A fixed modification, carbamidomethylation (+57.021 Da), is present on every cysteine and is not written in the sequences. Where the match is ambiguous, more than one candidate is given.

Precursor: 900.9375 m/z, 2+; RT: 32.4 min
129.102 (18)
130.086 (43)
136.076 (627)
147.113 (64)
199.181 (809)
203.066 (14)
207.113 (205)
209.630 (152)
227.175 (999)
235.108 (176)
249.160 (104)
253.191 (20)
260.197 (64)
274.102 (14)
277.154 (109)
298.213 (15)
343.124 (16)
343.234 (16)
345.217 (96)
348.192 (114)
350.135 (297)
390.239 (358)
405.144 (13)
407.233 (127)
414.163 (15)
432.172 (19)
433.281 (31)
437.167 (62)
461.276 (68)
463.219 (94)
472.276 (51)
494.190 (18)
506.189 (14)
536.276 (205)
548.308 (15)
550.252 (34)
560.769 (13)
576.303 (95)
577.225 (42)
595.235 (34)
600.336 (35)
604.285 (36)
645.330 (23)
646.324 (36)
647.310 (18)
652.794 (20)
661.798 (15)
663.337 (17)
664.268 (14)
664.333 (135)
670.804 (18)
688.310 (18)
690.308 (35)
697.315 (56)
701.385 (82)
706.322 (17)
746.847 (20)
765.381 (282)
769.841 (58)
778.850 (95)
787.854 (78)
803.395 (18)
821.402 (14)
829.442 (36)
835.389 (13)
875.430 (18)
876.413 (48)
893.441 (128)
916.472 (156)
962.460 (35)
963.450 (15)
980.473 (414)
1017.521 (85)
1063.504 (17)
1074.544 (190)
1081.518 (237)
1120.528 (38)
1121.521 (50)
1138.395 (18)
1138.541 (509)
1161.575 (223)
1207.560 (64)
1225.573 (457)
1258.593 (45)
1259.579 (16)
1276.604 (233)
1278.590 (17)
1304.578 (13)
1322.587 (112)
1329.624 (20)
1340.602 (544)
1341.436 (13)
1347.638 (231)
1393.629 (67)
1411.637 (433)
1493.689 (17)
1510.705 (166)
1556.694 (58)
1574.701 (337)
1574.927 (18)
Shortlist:
1. ILYADSGTSQTQEM[+15.9949]LK (99%)
Modified residues: oxidation on M14 | Chemical formula: C76H125N19O29S | Precursor mass error: -0.4 ppm | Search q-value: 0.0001 | Protein: Slr0244 protein (slr0244, P72700) | Stretches of unproven order: none
Identified fragments: 227.175 -> b_2; 199.181 -> a_2; 136.076 -> imm Y; 1340.602 -> y_12; 1138.541 -> y_10; 1225.573 -> y_11; 1411.637 -> y_13; 980.473 -> y_8; 390.239 -> b_3; 1574.701 -> y_14; 350.135 -> internal-YAD; 765.381 -> y_6; 1081.518 -> y_9; 1276.604 -> y_12-CH4SO; 1347.638 -> y_13-CH4SO; 1161.575 -> y_11-CH4SO; 536.276 -> y_4; 207.113 -> internal-YA-CO; 1074.544 -> y_10-CH4SO; 235.108 -> internal-YA; 1510.705 -> y_14-CH4SO; 916.472 -> y_8-CH4SO; 664.333 -> y_5; 893.441 -> y_7; 407.233 -> y_3; 348.192 -> internal-LYA; 1322.587 -> y_12-H2O; 277.154 -> internal-LY; 249.160 -> internal-LY-CO; 778.850 -> y_14-H2O++; 576.303 -> b_5; 463.219 -> internal-LYAD; 1017.521 -> y_9-CH4SO; 701.385 -> y_6-CH4SO; 787.854 -> y_14++; 461.276 -> b_4; 1393.629 -> y_13-H2O; 1207.560 -> y_11-H2O; 147.113 -> y_1; 260.197 -> y_2; 437.167 -> internal-YADS; 1556.694 -> y_14-H2O; 697.315 -> y_13-H2O++; 472.276 -> y_4-CH4SO; 1121.521 -> y_10-NH3; 876.413 -> y_7-NH3; 130.086 -> y_1-NH3; 829.442 -> y_7-CH4SO; 646.324 -> y_5-H2O; 604.285 -> y_11-H2O++; 600.336 -> y_5-CH4SO; 962.460 -> y_8-H2O; 433.281 -> a_4; 645.330 -> b_6-H2O; 670.804 -> y_12++; 647.310 -> y_5-NH3; 875.430 -> y_7-H2O; 803.395 -> b_8-H2O; 129.102 -> y_1-H2O; 663.337 -> b_6; 1063.504 -> y_9-H2O; 706.322 -> y_13++; 343.234 -> y_3-CH4SO; 963.450 -> y_8-NH3; 661.798 -> y_12-H2O++; 548.308 -> a_5; 274.102 -> internal-ADS; 203.066 -> internal-DS; 821.402 -> b_8; 506.189 -> internal-TQEM[+15.9949]; 560.769 -> y_10-H2O++; 835.389 -> y_15-H2O++; 405.144 -> internal-QEM[+15.9949]

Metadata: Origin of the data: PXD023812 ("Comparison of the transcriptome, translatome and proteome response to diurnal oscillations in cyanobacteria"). Origin (species): Synechocystis sp. PCC 6803 substr. GT-I. Sample conditions: strain: PCC 6803 substrain GT-I; material: cells; medium: BG-11; setting: turbidostat photobioreactor, artificial day-night light regime, 7% CO2. Proteins were digested with trypsin. MS/MS on Q Exactive HF, fragmentation by HCD.